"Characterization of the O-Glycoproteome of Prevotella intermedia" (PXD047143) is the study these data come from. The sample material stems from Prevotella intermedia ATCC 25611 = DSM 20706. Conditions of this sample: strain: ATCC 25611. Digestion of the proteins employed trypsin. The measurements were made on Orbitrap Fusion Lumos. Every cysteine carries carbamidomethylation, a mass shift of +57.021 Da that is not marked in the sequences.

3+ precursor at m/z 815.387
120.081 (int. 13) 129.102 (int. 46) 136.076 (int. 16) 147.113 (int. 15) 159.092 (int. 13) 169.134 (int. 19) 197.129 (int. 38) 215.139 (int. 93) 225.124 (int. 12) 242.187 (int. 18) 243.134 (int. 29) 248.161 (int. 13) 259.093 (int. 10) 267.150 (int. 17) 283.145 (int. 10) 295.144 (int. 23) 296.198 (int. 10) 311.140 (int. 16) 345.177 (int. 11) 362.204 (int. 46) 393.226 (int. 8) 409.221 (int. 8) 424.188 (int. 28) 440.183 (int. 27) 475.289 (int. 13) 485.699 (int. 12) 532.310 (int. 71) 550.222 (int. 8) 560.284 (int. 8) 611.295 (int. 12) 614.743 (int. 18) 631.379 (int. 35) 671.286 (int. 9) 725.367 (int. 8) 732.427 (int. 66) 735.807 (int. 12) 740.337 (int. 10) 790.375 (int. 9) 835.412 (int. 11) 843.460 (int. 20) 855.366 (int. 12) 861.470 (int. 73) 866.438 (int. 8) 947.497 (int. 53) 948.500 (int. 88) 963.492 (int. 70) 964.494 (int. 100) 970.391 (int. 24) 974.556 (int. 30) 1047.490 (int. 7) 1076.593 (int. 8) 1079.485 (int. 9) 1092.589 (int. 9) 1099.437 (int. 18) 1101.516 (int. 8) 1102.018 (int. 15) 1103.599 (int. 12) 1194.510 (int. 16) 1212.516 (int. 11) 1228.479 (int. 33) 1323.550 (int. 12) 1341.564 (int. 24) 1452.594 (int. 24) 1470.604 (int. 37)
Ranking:
1) EIPTHFQEDDEEIETVGINTK, 0.99
Mods: none | Matched intensity: 53% | Bond coverage: 13 of 20 | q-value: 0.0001 | Precursor neutral mass: 2443.139 Da | Residues whose order the peaks leave open: E1-I2, P3-F6, Q7-D10
Peak annotations: 147.113 [y1] | 248.161 [y2] | 362.204 [y3] | 475.289 [y4] | 532.310 [y5] | 631.379 [y6] | 732.427 [y7] | 861.470 [y8] | 974.556 [y9] | 1103.599 [y10] | 1101.516 [y19²⁺] | 243.134 [b2] | 725.367 [b6] | 1212.516 [b10] | 1341.564 [b11] | 671.286 [b11²⁺] | 1470.604 [b12] | 735.807 [b12²⁺] | 129.102 [y1-H2O] | 345.177 [y3-NH3] | 843.460 [y8-H2O] | 225.124 [b2-H2O] | 560.284 [b5-H2O] | 835.412 [b7-H2O] | 1079.485 [b9-H2O] | 1194.510 [b10-H2O] | 1323.550 [b11-H2O] | 1452.594 [b12-H2O] | 215.139 [a2] | 259.093 [EE internal] | 611.295 [PTHFQ internal] | 740.337 [PTHFQE internal] | 120.081 [imm(F)] | 1102.018 [y19²⁺+i]